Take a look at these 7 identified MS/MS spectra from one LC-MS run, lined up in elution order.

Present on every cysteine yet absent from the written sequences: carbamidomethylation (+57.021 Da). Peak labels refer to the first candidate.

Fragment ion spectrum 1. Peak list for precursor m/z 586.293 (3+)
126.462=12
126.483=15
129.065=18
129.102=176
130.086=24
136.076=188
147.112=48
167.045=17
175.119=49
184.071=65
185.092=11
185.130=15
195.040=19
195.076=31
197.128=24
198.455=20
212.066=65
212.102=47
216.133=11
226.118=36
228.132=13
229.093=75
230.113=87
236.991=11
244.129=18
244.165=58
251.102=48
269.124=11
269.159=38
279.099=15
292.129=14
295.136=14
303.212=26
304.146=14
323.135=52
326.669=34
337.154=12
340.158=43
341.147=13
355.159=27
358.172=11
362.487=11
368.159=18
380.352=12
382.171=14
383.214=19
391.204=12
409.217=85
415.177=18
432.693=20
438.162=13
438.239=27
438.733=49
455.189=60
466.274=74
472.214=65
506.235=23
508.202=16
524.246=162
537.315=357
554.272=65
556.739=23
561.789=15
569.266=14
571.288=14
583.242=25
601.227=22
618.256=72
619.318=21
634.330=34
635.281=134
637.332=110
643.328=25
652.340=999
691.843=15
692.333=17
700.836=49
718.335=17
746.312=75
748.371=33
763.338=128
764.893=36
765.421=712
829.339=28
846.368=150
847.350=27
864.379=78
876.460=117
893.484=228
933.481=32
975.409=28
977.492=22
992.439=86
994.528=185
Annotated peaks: 147.112 [y(1)], 303.212 [y(2)], 466.274 [y(3)], 537.315 [y(4)], 269.159 [y(4)^2], 652.340 [y(5)], 326.669 [y(5)^2], 765.421 [y(6)], 383.214 [y(6)^2], 893.484 [y(7)], 994.528 [y(8)], 561.789 [y(9)^2], 643.328 [y(10)^2], 700.836 [y(11)^2], 764.893 [y(12)^2], 229.093 [b(2)], 472.214 [b(4)], 635.281 [b(5)], 763.338 [b(6)], 382.171 [b(6)^2], 864.379 [b(7)], 432.693 [b(7)^2], 992.439 [b(8)], 129.102 [y(1)-H2O], 130.086 [y(1)-NH3], 634.330 [y(5)-H2O], 876.460 [y(7)-NH3], 438.239 [y(7)-H2O^2], 438.733 [y(7)-NH3^2], 977.492 [y(8)-NH3], 691.843 [y(11)-H2O^2], 692.333 [y(11)-NH3^2], 212.066 [b(2)-NH3], 340.158 [b(3)-NH3], 455.189 [b(4)-NH3], 618.256 [b(5)-NH3], 746.312 [b(6)-NH3], 846.368 [b(7)-H2O], 847.350 [b(7)-NH3], 975.409 [b(8)-NH3], 212.102 [internal-QT-H2O], 216.133 [internal-KD-CO], 230.113 [internal-QT], 244.129 [internal-KD], 251.102 [internal-DY-CO], 279.099 [internal-DY], 292.129 [internal-YQ], 358.172 [internal-NKD], 506.235 [internal-DAYR], 508.202 [internal-DYQT], 136.076 [Y immonium]
Matches:
1. NNKDYQTQIDAYRK: near certain
Organism: Sordaria macrospora
Neutral mass: 1755.857 Da

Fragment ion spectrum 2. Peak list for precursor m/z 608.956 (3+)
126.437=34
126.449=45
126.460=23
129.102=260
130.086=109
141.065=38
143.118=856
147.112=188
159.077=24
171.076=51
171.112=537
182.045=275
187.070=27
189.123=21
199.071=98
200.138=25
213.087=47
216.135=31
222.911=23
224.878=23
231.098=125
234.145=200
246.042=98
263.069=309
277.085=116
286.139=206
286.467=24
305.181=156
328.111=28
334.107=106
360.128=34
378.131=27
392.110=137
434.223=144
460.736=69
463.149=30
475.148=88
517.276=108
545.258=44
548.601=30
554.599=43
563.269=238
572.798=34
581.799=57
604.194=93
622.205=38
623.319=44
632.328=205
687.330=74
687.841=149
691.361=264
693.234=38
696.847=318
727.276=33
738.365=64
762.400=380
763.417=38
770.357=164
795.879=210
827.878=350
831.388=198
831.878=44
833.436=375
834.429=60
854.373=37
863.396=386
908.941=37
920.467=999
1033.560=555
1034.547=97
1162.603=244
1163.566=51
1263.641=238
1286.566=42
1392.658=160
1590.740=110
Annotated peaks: 147.112 [y(1)], 234.145 [y(2)], 305.181 [y(3)], 434.223 [y(4)], 563.269 [y(5)], 691.361 [y(6)], 762.400 [y(7)], 833.436 [y(8)], 920.467 [y(9)], 460.736 [y(9)^2], 1033.560 [y(10)], 517.276 [y(10)^2], 1162.603 [y(11)], 581.799 [y(11)^2], 1263.641 [y(12)], 632.328 [y(12)^2], 696.847 [y(13)^2], 770.357 [y(14)^2], 827.878 [y(15)^2], 863.396 [y(16)^2], 171.112 [b(2)], 286.139 [b(3)], 129.102 [y(1)-H2O], 130.086 [y(1)-NH3], 216.135 [y(2)-H2O], 545.258 [y(5)-H2O], 572.798 [y(11)-H2O^2], 623.319 [y(12)-H2O^2], 687.841 [y(13)-H2O^2], 738.365 [y(14)-CH4SO^2], 1590.740 [y(15)-CH4SO], 795.879 [y(15)-CH4SO^2], 143.118 [a(2)], 141.065 [internal-SA-H2O], 159.077 [internal-SA], 187.070 [internal-AD], 200.138 [internal-AK], 213.087 [internal-ET-H2O], 231.098 [internal-ET], 263.069 [internal-DM[Oxidation]], 277.085 [internal-M[Oxidation]E], 334.107 [internal-ADM[Oxidation]], 378.131 [internal-M[Oxidation]ET], 392.110 [internal-DM[Oxidation]E], 463.149 [internal-ADM[Oxidation]E]
Matches:
1. VADM[Oxidation]ETELSAAKEEASK: near certain
Organism: Sordaria macrospora
Neutral mass: 1823.846 Da

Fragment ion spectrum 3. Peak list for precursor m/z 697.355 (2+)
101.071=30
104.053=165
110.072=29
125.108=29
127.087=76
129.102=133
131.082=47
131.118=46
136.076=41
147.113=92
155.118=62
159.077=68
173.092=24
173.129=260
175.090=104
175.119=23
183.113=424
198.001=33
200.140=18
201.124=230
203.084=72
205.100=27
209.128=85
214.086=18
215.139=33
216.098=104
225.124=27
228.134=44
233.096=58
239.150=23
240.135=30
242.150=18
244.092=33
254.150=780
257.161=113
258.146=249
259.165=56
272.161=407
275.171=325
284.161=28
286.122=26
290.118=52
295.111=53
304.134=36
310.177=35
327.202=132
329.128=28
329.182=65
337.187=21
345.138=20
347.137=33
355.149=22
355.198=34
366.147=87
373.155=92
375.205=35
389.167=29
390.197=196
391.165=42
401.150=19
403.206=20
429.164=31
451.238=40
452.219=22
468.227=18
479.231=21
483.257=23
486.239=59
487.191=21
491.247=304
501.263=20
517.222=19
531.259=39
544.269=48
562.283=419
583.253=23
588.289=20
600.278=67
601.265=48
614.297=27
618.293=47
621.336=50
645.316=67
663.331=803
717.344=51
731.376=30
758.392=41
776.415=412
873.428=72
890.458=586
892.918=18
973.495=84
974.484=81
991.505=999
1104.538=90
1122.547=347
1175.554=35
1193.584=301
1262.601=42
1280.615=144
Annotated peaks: 147.113 [y(1)], 275.171 [y(2)], 390.197 [y(3)], 491.247 [y(4)], 562.283 [y(5)], 663.331 [y(6)], 776.415 [y(7)], 890.458 [y(8)], 991.505 [y(9)], 1122.547 [y(10)], 1193.584 [y(11)], 1280.615 [y(12)], 201.124 [b(2)], 272.161 [b(3)], 618.293 [b(6)], 731.376 [b(7)], 129.102 [y(1)-H2O], 257.161 [y(2)-H2O], 258.146 [y(2)-NH3], 544.269 [y(5)-H2O], 645.316 [y(6)-H2O], 873.428 [y(8)-NH3], 973.495 [y(9)-H2O], 974.484 [y(9)-NH3], 1104.538 [y(10)-H2O], 588.289 [y(11)-H2O^2], 1262.601 [y(12)-H2O], 183.113 [b(2)-H2O], 254.150 [b(3)-H2O], 486.239 [b(5)-H2O], 600.278 [b(6)-H2O], 601.265 [b(6)-NH3], 173.129 [a(2)], 131.082 [internal-SA-CO], 159.077 [internal-SA], 173.092 [internal-TA], 175.090 [internal-AM-CO], 200.140 [internal-NL-CO], 203.084 [internal-AM], 205.100 [internal-MT-CO], 215.139 [internal-LT], 216.098 [internal-TN], 228.134 [internal-NL], 233.096 [internal-MT], 244.092 [internal-DQ], 286.122 [internal-AMT-H2O], 290.118 [internal-SAM], 304.134 [internal-AMT], 329.128 [internal-MTN-H2O], 329.182 [internal-TNL], 345.138 [internal-TDQ], 347.137 [internal-MTN], 389.167 [internal-TATD], 391.165 [internal-SAMT], 101.071 [Q immonium], 104.053 [M immonium]
Matches:
1. LSAMTNLTATDQK: near certain
Organism: Sordaria macrospora
Neutral mass: 1392.695 Da

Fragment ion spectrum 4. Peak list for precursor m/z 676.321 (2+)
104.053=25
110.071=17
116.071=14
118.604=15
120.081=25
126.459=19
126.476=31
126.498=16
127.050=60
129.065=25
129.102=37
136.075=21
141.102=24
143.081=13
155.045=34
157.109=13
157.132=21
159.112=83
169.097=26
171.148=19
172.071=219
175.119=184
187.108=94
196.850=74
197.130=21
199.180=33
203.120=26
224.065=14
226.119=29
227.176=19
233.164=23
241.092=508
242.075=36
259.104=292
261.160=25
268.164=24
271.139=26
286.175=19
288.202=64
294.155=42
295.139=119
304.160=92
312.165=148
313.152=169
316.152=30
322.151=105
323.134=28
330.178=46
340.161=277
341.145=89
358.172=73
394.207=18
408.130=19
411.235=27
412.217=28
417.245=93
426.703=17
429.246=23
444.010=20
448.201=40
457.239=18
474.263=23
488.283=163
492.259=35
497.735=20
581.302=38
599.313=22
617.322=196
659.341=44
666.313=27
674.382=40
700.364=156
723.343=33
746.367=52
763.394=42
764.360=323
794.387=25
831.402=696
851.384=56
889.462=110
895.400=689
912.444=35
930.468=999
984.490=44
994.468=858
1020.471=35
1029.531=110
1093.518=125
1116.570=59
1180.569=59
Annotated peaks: 175.119 [y(1)], 304.160 [y(2)], 417.245 [y(3)], 488.283 [y(4)], 617.322 [y(5)], 764.360 [y(6)], 895.400 [y(7)], 448.201 [y(7)^2], 994.468 [y(8)], 497.735 [y(8)^2], 1180.569 [y(10)], 172.071 [b(2)], 259.104 [b(3)], 358.172 [b(4)], 457.239 [b(5)], 157.109 [y(1)-H2O], 599.313 [y(5)-H2O], 700.364 [y(6)-CH4SO], 831.402 [y(7)-CH4SO], 930.468 [y(8)-CH4SO], 1029.531 [y(9)-CH4SO], 1116.570 [y(10)-CH4SO], 155.045 [b(2)-NH3], 241.092 [b(3)-H2O], 242.075 [b(3)-NH3], 340.161 [b(4)-H2O], 341.145 [b(4)-NH3], 330.178 [a(4)], 429.246 [a(5)], 159.112 [internal-SV-CO], 169.097 [internal-SV-H2O], 187.108 [internal-SV], 268.164 [internal-SVV-H2O], 286.175 [internal-SVV], 104.053 [M immonium]
Matches:
1. GNSVVMM[Oxidation]EALER: near certain
Organism: Sordaria macrospora
Neutral mass: 1350.627 Da

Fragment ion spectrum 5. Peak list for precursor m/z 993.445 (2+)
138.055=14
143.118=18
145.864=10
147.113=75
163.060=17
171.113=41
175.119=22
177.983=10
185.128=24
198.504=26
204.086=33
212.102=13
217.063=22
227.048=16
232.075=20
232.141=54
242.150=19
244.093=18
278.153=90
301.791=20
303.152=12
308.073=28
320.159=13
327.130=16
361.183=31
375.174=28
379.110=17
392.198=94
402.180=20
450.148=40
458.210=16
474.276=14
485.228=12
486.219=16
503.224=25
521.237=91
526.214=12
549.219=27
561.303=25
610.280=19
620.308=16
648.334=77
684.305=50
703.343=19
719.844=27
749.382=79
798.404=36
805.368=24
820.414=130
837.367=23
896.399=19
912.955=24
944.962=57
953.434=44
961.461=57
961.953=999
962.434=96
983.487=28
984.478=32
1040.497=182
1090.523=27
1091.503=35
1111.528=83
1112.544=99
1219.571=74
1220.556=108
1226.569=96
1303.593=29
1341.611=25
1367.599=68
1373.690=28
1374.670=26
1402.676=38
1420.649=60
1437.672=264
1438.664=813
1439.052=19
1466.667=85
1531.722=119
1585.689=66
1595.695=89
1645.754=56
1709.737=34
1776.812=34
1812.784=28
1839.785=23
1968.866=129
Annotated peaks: 175.119 [y(1)], 232.141 [y(2)], 361.183 [y(3)], 474.276 [y(4)], 561.303 [y(5)], 648.334 [y(6)], 749.382 [y(7)], 820.414 [y(8)], 983.487 [y(9)], 1040.497 [y(10)], 1111.528 [y(11)], 1226.569 [y(12)], 1437.672 [y(14)], 171.113 [b(2)], 242.150 [b(3)], 402.180 [b(4)], 549.219 [b(5)], 1420.649 [y(14)-NH3], 143.118 [a(2)], 244.093 [internal-DAG], 327.130 [internal-PND], 379.110 [internal-ACM[Oxidation]]
Matches:
1. AVACM[Oxidation]PNDAGYATSSIEGR: very likely
Organism: Sordaria macrospora
Neutral mass: 1984.875 Da

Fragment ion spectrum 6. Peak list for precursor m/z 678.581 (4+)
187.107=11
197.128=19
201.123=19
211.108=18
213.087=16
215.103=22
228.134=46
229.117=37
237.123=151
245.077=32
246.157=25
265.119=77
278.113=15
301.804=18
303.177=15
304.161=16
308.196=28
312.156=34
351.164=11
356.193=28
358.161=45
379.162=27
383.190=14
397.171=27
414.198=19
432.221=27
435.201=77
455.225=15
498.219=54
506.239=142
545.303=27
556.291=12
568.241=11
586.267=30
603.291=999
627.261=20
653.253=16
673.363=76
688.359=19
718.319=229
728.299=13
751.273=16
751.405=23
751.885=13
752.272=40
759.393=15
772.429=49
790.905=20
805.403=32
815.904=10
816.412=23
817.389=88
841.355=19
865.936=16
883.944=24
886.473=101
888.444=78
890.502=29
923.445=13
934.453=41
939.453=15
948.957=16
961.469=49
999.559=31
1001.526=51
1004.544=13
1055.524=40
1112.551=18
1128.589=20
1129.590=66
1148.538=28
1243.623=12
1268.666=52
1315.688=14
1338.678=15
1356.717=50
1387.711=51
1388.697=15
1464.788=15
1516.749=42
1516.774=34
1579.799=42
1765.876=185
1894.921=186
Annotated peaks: 304.161 [y(2)], 435.201 [y(3)], 506.239 [y(4)], 603.291 [y(5)], 718.319 [y(6)], 817.389 [y(7)], 265.119 [b(2)], 379.162 [b(3)], 961.469 [b(8)], 1268.666 [b(11)], 1464.788 [b(13)], 1579.799 [b(14)], 1765.876 [b(16)], 1894.921 [b(17)], 586.267 [y(5)-NH3], 939.453 [b(17)-NH3^2], 237.123 [a(2)], 351.164 [a(3)], 187.107 [internal-VD-CO], 197.128 [internal-PV], 201.123 [internal-EV-CO], 211.108 [internal-EV-H2O], 213.087 [internal-PD], 215.103 [internal-VD], 229.117 [internal-EV], 245.077 [internal-DE], 278.113 [internal-YN], 308.196 [internal-PPI], 312.156 [internal-PVD], 383.190 [internal-PVDA], 455.225 [internal-PDNK], 498.219 [internal-PVDAD], 627.261 [internal-PVDADE]
Matches:
1. TYNPDNKKPPIPVDADEVDPAMER: near certain
Organism: Sordaria macrospora
Neutral mass: 2710.295 Da

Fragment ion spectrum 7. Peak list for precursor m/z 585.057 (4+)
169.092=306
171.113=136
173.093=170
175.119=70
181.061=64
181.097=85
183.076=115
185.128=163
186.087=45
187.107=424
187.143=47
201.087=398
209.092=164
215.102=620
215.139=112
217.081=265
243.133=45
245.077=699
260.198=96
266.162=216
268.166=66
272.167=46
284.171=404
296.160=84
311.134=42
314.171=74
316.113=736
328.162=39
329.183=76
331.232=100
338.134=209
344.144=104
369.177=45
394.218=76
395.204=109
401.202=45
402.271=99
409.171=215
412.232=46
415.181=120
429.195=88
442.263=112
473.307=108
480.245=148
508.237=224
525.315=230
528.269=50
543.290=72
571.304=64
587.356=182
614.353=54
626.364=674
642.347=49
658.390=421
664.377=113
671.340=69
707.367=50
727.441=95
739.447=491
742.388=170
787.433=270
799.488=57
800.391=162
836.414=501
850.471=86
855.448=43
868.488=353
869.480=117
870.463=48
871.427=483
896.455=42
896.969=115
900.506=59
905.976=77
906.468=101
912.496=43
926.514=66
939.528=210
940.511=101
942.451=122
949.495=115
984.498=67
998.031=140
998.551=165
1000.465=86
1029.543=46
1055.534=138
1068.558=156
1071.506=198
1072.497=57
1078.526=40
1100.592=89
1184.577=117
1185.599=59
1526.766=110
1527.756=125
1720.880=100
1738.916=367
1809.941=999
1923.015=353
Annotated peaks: 284.171 [y(2)], 412.232 [y(3)], 525.315 [y(4)], 626.364 [y(5)], 739.447 [y(6)], 868.488 [y(7)], 939.528 [y(8)], 1068.558 [y(9)], 1738.916 [y(15)], 1809.941 [y(16)], 1923.015 [y(17)], 215.102 [b(2)], 344.144 [b(3)], 415.181 [b(4)], 528.269 [b(5)], 571.304 [b(11)^2], 266.162 [y(2)-H2O], 394.218 [y(3)-H2O], 395.204 [y(3)-NH3], 850.471 [y(7)-H2O], 1720.880 [y(15)-H2O], 896.455 [y(16)-H2O^2], 896.969 [y(16)-NH3^2], 187.107 [a(2)], 296.160 [internal-EAI-H2O], 314.171 [internal-EAI], 316.113 [internal-DEA], 429.195 [internal-DEAI]
Matches:
1. VDEAIASLRDAQEAELTLQHK: near certain
Organism: Sordaria macrospora
Neutral mass: 2336.199 Da

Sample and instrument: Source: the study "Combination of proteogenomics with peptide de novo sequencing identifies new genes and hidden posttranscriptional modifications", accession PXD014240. The sample derives from Sordaria macrospora. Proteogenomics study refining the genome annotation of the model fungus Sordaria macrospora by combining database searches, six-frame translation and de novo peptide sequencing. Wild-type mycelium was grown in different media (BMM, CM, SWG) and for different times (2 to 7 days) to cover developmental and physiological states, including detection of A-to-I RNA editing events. Recorded for this sample: strain: R19027 (wild type); genotype: wild type; genome: PRJNA391581; material: mycelium; time: 7 days; medium: BMM liquid medium; method: trypsin digestion, pH 8. Cleaved with trypsin.